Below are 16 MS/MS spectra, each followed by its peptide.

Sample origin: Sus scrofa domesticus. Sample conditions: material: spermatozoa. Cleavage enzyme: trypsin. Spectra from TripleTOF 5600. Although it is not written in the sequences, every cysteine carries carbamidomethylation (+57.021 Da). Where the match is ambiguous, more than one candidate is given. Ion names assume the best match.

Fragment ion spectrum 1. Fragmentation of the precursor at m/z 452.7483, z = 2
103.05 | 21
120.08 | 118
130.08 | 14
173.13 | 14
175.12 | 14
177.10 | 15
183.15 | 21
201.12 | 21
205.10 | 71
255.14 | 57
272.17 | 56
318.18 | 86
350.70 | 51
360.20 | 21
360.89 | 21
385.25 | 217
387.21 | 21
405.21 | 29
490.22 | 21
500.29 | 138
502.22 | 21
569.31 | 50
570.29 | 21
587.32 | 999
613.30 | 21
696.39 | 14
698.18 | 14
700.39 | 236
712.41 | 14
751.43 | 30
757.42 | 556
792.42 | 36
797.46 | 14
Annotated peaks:
175.12: y1
272.17: y2
385.25: y3
500.29: y4
587.32: y5
700.39: y6
350.70: y6++
757.42: y7
205.10: b2
318.18: b3
405.21: b4
255.14: y2-NH3
569.31: y5-H2O
570.29: y5-NH3
387.21: b4-H2O
201.12: int IS
120.08: immonium F
Likeliest peptide: FGISDLPR (secure)
Chemical formula: C41H65N11O12
Share of listed intensity explained: 90%
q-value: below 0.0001
Order not fixed by the main ion series: none

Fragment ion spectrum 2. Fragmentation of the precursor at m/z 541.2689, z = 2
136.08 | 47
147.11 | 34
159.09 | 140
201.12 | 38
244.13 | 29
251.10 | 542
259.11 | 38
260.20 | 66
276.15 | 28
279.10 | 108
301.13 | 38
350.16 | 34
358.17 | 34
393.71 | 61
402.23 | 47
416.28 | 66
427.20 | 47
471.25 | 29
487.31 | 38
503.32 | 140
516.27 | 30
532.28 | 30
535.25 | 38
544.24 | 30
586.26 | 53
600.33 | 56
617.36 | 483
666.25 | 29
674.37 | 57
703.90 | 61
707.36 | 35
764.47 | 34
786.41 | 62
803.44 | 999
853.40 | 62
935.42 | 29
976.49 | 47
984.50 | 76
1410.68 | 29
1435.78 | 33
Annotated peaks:
147.11: y1
260.20: y2
416.28: y4
503.32: y5
617.36: y6
803.44: y7
402.23: y7++
279.10: b2
666.25: b5
935.42: b8
600.33: y6-NH3
786.41: y7-NH3
393.71: y7-NH3++
251.10: a2
244.13: int SGV
259.11: int NSG
358.17: int NSGV
136.08: immonium Y
159.09: immonium W
Likeliest peptide: DYWNSGVIK (secure)
Chemical formula: C50H72N12O15
Share of listed intensity explained: 78%
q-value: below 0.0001
Order not fixed by the main ion series: D1-Y2, G6-V7

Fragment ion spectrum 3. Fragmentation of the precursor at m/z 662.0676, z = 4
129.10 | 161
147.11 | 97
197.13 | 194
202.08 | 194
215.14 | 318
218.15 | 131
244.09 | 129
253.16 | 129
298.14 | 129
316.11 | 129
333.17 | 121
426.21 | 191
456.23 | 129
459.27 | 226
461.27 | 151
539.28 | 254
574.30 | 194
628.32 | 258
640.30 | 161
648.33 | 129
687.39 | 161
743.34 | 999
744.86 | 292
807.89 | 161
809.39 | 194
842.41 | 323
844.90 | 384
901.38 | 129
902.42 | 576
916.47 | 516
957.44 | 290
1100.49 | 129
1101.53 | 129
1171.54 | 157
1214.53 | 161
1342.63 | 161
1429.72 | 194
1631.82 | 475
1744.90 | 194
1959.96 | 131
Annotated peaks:
147.11: y1
744.86: y12++
809.39: y13++
844.90: y14++
902.42: y15++
628.32: b5
743.34: b6
842.41: b7
957.44: b8
129.10: y1-H2O
253.16: b2-NH3
316.11: int DAE
Likeliest peptide: LRGWDDVDAEIEEIREEDQAEK (probable)
Chemical formula: C111H173N31O44
Share of listed intensity explained: 42%
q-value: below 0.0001
Order not fixed by the main ion series: L1-D5, I11-E21

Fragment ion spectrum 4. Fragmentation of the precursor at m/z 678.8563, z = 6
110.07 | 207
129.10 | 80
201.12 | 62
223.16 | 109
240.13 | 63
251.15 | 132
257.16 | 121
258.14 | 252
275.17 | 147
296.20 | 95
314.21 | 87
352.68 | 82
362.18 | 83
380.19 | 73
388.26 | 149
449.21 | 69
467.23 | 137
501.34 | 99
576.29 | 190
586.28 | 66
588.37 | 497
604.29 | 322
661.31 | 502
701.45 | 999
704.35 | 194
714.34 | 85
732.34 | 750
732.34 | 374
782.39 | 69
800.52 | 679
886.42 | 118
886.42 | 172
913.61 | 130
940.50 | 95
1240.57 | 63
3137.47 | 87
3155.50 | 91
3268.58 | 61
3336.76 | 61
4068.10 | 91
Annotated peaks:
275.17: y2
388.26: y3
501.34: y4
588.37: y5
701.45: y6
800.52: y7
913.61: y8
3336.76: y30
251.15: b2
380.19: b3
467.23: b4
604.29: b5
661.31: b6
732.34: b7
886.42: b9
586.28: b12++
3155.50: b29
3268.58: b30
129.10: y1-H2O
257.16: y2-H2O
258.14: y2-NH3
362.18: b3-H2O
449.21: b4-H2O
714.34: b7-H2O
1240.57: b13-H2O
3137.47: b29-H2O
223.16: a2
576.29: a5
704.35: a7
4068.10: precursor
201.12: int SL
296.20: int LSL-H2O
314.21: int LSL
110.07: immonium H
Likeliest peptide: HLESHGAPGPSTSLKENQHLDSQKLDM[Oxidation]SNIVLSLIQK (probable)
Chemical formula: C174H287N51O59S
Share of listed intensity explained: 89%
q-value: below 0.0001
From protein: A-kinase anchoring protein 4 (AKAP4, A0A286ZWH7)
Order not fixed by the main ion series: H1-L2, P8-G9, P10-T12, S13-N29, Q36-K37

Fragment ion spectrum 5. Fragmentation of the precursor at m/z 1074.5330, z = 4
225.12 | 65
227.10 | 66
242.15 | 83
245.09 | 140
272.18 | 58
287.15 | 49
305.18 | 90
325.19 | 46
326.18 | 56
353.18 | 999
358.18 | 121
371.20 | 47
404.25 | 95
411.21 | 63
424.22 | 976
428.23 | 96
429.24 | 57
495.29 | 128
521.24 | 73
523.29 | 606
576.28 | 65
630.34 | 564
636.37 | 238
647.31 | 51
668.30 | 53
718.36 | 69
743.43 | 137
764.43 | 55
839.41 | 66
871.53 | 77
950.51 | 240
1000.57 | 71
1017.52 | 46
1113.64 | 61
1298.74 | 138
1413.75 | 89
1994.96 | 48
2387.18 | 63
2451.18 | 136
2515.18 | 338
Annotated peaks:
305.18: y3
404.25: y4
630.34: y6
743.43: y7
871.53: y8
1000.57: y9
1113.64: y10
1298.74: y12
1413.75: y13
1994.96: y18
2515.18: y22
225.12: b2
353.18: b3
424.22: b4
523.29: b5
636.37: b6
764.43: b7
950.51: b8
2451.18: y22-CH4SO
325.19: a3
495.29: a5
227.10: int PE
242.15: int LQ
245.09: int PM[Oxidation]
358.18: int PM[Oxidation]L
371.20: int WIA
428.23: int LQW
521.24: int PM[Oxidation]LY
Likeliest peptide: [Gln->pyro-Glu]-QLQAVLQWIAASQFNVPM[Oxidation]LYFM[Oxidation]GDDDGQLEKLPEVSAK (probable)
Chemical formula: C194H296N46O60S2
Share of listed intensity explained: 89%
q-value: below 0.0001
From protein: A-kinase anchoring protein 4 (AKAP4, A0A286ZWH7)
Order not fixed by the main ion series: Q1-L2, I9-V16, P17-Y20, F21-D25, G27-Q28, P33-E34, S36-K38

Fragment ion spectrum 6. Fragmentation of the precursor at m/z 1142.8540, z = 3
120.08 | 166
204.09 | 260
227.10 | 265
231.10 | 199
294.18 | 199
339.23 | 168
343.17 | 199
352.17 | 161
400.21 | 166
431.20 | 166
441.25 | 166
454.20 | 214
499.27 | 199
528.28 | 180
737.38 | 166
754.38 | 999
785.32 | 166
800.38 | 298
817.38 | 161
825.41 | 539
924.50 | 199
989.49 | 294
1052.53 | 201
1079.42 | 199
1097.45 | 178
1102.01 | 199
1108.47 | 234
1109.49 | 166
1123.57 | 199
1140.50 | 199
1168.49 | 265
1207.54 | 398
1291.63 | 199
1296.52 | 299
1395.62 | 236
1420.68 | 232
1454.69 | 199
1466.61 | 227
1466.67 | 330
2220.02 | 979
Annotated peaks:
294.18: y2
441.25: y3
528.28: y4
754.38: y6
825.41: y7
924.50: y8
1052.53: y9
1123.57: y10
1420.68: y12
2220.02: y21
1108.47: b10
1207.54: b11
1102.01: y21-NH3++
227.10: int PE
120.08: immonium F
Likeliest peptide: YEGPSFCGPLVPGTGGPFADCHAQVAPESFFK (probable)
Chemical formula: C156H220N38O46S2
Share of listed intensity explained: 49%
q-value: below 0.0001
Order not fixed by the main ion series: Y1-L10, P12-D20, C21-H22, P27-E28, F31-K32

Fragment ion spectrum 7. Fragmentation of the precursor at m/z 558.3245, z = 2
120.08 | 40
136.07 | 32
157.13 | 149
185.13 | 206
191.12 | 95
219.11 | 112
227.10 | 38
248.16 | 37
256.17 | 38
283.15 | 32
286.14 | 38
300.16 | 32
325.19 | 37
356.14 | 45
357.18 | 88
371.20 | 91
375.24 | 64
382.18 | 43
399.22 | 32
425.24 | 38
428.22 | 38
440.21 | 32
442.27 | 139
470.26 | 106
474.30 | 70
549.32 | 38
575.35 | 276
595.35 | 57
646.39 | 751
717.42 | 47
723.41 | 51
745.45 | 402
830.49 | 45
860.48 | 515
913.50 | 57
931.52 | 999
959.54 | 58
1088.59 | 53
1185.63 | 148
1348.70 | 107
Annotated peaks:
375.24: y3
474.30: y4
575.35: y5
646.39: y6
745.45: y7
860.48: y8
931.52: y9
185.13: b2
256.17: b3
371.20: b4
470.26: b5
913.50: y9-H2O
723.41: b8-H2O
157.13: a2
442.27: a5
549.32: precursor-H2O++
286.14: int ADV
300.16: int LAD
357.18: int ADVA
399.22: int LADV
Likeliest peptide: ALADVATVLSR (secure)
Chemical formula: C48H86N14O16
Share of listed intensity explained: 79%
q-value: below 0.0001
Order not fixed by the main ion series: A1-L2, L9-R11

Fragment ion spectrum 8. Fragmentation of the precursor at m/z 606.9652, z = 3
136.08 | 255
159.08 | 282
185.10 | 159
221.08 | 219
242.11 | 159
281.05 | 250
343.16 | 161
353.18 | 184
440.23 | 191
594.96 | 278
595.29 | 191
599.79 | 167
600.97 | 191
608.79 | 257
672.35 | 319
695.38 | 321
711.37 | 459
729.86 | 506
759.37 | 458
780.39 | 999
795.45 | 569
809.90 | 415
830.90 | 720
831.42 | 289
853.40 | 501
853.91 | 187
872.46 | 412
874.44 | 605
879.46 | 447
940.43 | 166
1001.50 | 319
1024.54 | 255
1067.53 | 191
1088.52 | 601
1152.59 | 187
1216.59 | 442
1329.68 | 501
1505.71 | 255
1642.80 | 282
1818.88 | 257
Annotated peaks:
672.35: y5
759.37: y6
872.46: y7
1001.50: y8
1088.52: y9
1216.59: y10
608.79: y10++
1329.68: y11
729.86: y12++
780.39: y13++
830.90: y14++
874.44: y15++
159.08: b2
695.38: y6-CH4SO
1024.54: y9-CH4SO
1152.59: y10-CH4SO
599.79: y10-H2O++
1642.80: y14-H2O
242.11: b3-H2O
343.16: b4-H2O
600.97: precursor-H2O+++
1818.88: precursor
136.08: immonium Y
Likeliest peptide: ASTTEIQSELSSM[Oxidation]KYK (secure)
Chemical formula: C76H127N19O30S
Share of listed intensity explained: 64%
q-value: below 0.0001
From protein: Sperm acrosome membrane-associated protein 1 (SPACA1, D5K8A9)
Order not fixed by the main ion series: S12-K16

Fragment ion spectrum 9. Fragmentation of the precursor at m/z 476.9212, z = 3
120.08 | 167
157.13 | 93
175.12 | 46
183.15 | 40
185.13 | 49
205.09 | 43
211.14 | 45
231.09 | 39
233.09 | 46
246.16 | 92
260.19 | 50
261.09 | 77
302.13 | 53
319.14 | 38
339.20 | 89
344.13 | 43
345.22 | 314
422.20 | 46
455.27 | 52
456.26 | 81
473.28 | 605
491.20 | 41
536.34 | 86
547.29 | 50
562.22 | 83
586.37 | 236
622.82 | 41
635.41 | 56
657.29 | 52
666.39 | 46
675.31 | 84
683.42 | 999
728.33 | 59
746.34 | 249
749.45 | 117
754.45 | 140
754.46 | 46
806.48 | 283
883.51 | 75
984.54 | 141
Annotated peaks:
175.12: y1
246.16: y2
345.22: y3
473.28: y4
586.37: y5
683.42: y6
754.46: y7
883.51: y8
984.54: y9
622.82: y11++
185.13: b2
675.31: b6
746.34: b7
455.27: y4-H2O
456.26: y4-NH3
666.39: y6-NH3
657.29: b6-H2O
728.33: b7-H2O
157.13: a2
233.09: int ME-CO
261.09: int ME
302.13: int TEA
339.20: int PLQ
Likeliest peptide: ALMETEAPLQVAR (secure)
Chemical formula: C61H105N17O20S
Share of listed intensity explained: 73%
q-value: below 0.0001
Order not fixed by the main ion series: A1-L2, M3-E4

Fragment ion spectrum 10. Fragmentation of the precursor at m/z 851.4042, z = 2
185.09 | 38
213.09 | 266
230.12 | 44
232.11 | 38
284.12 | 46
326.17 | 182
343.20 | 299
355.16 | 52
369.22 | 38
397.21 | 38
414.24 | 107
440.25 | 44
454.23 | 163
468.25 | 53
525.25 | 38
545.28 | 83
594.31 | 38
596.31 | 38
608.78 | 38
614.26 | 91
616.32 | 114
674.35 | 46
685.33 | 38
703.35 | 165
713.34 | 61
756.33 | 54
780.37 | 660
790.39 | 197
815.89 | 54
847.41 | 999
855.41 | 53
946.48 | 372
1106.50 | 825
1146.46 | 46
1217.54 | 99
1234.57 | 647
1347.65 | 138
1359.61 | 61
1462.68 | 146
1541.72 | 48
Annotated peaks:
343.20: y3
414.24: y4
545.28: y5
616.32: y6
703.35: y7
790.39: y8
847.41: y9
946.48: y10
1106.50: y11
1234.57: y12
1347.65: y13
1462.68: y14
780.37: y15++
815.89: y16++
355.16: b4
468.25: b5
596.31: b6
756.33: b7
855.41: b8
1359.61: b14
1217.54: y12-NH3
608.78: y12-H2O++
1541.72: y15-H2O
185.09: int PD-CO
213.09: int PD
284.12: int APD
326.17: int PDL
397.21: int APDL
454.23: int PDLQ
614.26: int PDLQC
Likeliest peptide: AAPDLQCVGSSAMAPAR (secure)
Chemical formula: C69H116N22O24S2
Share of listed intensity explained: 93%
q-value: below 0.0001
Order not fixed by the main ion series: P15-R17

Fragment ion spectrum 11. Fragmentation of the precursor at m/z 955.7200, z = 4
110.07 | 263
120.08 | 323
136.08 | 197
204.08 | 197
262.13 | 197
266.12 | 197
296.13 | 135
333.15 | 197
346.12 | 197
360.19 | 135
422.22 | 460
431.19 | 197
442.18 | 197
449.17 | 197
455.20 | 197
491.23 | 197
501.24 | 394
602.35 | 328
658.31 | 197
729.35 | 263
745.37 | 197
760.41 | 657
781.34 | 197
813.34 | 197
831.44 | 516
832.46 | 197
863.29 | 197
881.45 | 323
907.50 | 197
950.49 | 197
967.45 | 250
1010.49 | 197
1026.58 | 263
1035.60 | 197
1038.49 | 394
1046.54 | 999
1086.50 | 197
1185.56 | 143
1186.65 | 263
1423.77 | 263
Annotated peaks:
602.35: y6
760.41: y8
831.44: y9
1046.54: y11
1423.77: y14
422.22: b4
781.34: b7
967.45: b9
1038.49: b10
1185.56: b11
729.35: b14++
501.24: b5-H2O
1010.49: a10
266.12: int HQ
333.15: int AFN
120.08: immonium F
136.08: immonium Y
Likeliest peptide: GVHQPFDVSAFNASYSDSGLFGIYTISQAASAGDVIK (probable)
Chemical formula: C172H255N43O56
Share of listed intensity explained: 56%
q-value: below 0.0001
Order not fixed by the main ion series: G1-Q4, P5-D7, V8-S9, N12-S14, Y15-I23, Y24-I26, S27-Q28, A30-S31, A32-K37

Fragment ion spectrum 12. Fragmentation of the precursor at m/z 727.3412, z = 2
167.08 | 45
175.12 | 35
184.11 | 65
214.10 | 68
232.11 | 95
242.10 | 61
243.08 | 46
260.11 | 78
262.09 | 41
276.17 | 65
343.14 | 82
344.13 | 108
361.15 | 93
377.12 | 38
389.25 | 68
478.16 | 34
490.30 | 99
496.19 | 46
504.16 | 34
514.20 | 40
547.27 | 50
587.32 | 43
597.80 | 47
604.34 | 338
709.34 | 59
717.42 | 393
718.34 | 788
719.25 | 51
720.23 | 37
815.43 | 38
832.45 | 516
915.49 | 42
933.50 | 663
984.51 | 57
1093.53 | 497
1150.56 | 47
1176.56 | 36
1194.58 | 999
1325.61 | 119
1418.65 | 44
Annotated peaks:
175.12: y1
276.17: y2
389.25: y3
490.30: y4
604.34: y5
717.42: y6
832.45: y7
933.50: y8
1093.53: y9
547.27: y9++
1194.58: y10
597.80: y10++
1325.61: y11
260.11: b2
361.15: b3
587.32: y5-NH3
815.43: y7-NH3
915.49: y8-H2O
1176.56: y10-H2O
242.10: b2-H2O
243.08: b2-NH3
343.14: b3-H2O
344.13: b3-NH3
504.16: b4-NH3
719.25: b6-H2O
720.23: b6-NH3
232.11: a2
718.34: precursor-H2O++
262.09: int TC
377.12: int CTD
478.16: int TCTD
Likeliest peptide: QMTCTDINTLTR (secure)
Chemical formula: C57H100N18O22S2
Share of listed intensity explained: 92%
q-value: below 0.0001
Order not fixed by the main ion series: none

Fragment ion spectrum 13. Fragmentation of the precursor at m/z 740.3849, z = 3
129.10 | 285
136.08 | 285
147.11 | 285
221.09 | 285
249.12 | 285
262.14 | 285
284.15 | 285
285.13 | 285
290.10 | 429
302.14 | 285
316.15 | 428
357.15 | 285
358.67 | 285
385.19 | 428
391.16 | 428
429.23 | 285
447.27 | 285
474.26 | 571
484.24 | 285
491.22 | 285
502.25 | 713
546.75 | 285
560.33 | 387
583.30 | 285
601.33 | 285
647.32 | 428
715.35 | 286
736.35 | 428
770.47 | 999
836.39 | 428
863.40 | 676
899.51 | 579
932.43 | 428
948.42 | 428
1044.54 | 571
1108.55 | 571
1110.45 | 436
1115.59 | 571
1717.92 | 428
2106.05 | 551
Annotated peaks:
147.11: y1
560.33: y5
770.47: y7
899.51: y8
1115.59: y10
1717.92: y15
2106.05: y19
316.15: b3
502.25: b5
1044.54: y19-H2O++
484.24: b5-H2O
Likeliest peptide: ISDSVLVDM[Oxidation]KDTEPLIQTAK (probable)
Chemical formula: C95H163N23O35S
Share of listed intensity explained: 36%
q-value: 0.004
Order not fixed by the main ion series: S2-D3, S4-V5, L6-K10, D11-T12, P14-L15, I16-A19

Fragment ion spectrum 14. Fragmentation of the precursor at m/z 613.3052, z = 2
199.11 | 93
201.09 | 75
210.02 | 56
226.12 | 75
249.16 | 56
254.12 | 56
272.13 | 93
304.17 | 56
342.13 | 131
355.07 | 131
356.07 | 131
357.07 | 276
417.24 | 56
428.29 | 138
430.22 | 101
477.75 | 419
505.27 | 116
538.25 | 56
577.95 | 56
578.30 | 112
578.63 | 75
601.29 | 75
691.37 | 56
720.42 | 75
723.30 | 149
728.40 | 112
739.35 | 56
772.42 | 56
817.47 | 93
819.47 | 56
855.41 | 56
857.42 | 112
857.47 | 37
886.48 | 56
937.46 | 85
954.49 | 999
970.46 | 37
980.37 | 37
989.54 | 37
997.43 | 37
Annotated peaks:
304.17: y2
417.24: y3
728.40: y6
954.49: y8
477.75: y8++
201.09: b2
272.13: b3
937.46: y8-NH3
254.12: b3-H2O
538.25: int PEDPV
Likeliest peptide: [Acetyl]-ASAPEDPVLER (probable)
Chemical formula: C52H84N14O20
Share of listed intensity explained: 44%
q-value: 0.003
From protein: POC1 centriolar protein homolog B (POC1B, A0A8D0UYH0)
Order not fixed by the main ion series: A1-S2, P4-E5, D6-V8, E10-R11

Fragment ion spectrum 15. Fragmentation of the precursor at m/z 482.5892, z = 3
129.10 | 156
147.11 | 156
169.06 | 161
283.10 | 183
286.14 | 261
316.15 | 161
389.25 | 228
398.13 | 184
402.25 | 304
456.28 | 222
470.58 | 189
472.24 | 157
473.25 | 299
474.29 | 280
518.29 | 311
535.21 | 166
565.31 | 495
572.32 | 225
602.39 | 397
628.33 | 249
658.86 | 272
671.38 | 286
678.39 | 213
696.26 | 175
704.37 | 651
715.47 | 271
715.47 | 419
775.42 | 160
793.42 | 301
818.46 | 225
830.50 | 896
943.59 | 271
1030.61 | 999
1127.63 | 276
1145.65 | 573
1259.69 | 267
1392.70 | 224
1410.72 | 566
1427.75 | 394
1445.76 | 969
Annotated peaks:
147.11: y1
474.29: y4
602.39: y5
715.47: y6
830.50: y7
943.59: y8
1030.61: y9
129.10: y1-H2O
456.28: y4-H2O
1127.63: y10-NH3
169.06: b2-H2O
283.10: b3-H2O
398.13: b4-NH3
316.15: int SLD
472.24: int DIKD
Likeliest peptide: EGNNSLDIKDLVK with an M+1 precursor (probable)
Chemical formula: C61H105N17O23
Share of listed intensity explained: 37%
Order not fixed by the main ion series: E1-N4, D10-V12

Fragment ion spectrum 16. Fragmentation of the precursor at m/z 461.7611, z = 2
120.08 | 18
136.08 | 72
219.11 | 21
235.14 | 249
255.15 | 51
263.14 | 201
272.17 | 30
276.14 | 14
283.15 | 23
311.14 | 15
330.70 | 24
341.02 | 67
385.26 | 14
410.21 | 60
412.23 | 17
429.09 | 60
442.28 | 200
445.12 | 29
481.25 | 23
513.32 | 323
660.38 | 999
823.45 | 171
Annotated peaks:
272.17: y2
385.26: y3
442.28: y4
513.32: y5
660.38: y6
330.70: y6++
823.45: y7
412.23: y7++
263.14: b2
410.21: b3
481.25: b4
255.15: y2-NH3
235.14: a2
219.11: int FA
276.14: int FAG
283.15: int YF-CO
311.14: int YF
120.08: immonium F
136.08: immonium Y
Likeliest peptide: VYFAGLPR (secure)
Chemical formula: C45H67N11O10
Share of listed intensity explained: 94%
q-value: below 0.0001
Order not fixed by the main ion series: P7-R8